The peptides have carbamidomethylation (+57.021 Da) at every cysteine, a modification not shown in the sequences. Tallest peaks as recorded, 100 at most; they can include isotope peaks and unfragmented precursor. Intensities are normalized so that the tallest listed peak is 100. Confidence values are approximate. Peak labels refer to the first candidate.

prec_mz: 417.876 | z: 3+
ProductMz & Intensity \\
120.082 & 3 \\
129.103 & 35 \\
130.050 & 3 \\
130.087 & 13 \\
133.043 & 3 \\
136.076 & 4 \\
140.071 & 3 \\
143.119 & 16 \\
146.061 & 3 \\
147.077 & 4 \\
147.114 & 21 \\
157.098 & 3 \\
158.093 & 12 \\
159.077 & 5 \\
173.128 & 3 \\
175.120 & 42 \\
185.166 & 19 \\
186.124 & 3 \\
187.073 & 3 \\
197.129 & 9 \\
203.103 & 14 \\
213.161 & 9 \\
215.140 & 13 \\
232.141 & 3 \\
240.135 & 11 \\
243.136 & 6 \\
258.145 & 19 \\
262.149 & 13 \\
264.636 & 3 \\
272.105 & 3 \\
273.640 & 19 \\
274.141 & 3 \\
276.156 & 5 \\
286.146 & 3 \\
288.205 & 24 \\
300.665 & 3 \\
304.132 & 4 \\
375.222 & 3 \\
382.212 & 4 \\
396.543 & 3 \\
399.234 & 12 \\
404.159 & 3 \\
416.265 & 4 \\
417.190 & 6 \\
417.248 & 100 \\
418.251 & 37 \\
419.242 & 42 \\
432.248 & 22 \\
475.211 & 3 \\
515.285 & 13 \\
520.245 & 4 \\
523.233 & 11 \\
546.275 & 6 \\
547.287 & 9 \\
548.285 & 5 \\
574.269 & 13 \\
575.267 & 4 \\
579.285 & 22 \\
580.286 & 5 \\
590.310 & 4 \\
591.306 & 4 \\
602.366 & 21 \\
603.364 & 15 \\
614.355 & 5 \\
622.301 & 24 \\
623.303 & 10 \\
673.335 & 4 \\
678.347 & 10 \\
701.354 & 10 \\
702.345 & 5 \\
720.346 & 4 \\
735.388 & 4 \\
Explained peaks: 147.11 [y1]; 276.16 [y2]; 375.22 [y3]; 432.25 [y4]; 579.29 [y5]; 678.35 [y6]; 404.16 [b3]; 574.27 [b5]; 673.34 [b6]; 129.10 [y1-H2O]; 130.09 [y1-NH3]; 258.15 [y2-H2O]; 515.29 [y5-CH4SO]; 614.36 [y6-CH4SO]; 272.11 [b2-NH3]; 133.04 [a1]; 546.28 [a5]; 396.54 [parent-CH4SO^3]; 304.13 [internal VM[Oxidation]G]; 575.27 [b5 M+1]; 580.29 [y5 M+1]
Best match: CKDGIVM[Oxidation]GVEK
Certainty: confident
Monoisotopic mass: 1250.5999 Da | Matched intensity: 26% | Cleavages seen: 7 of 10 | Organism: Arabidopsis thaliana | Residues the ladder does not order: C1-D3, G4-I5

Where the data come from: The sample material stems from Arabidopsis thaliana. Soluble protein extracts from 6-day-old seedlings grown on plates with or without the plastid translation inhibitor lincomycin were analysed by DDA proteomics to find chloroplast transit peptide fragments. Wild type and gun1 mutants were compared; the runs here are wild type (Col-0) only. Conditions of this sample: strain: Col-0; genotype: wild type; material: seedlings (cotyledons); treatment: lincomycin; time: 6 days after sowing; extract: soluble protein fraction. The peptides come from proteins digested with trypsin. Run on Q Exactive.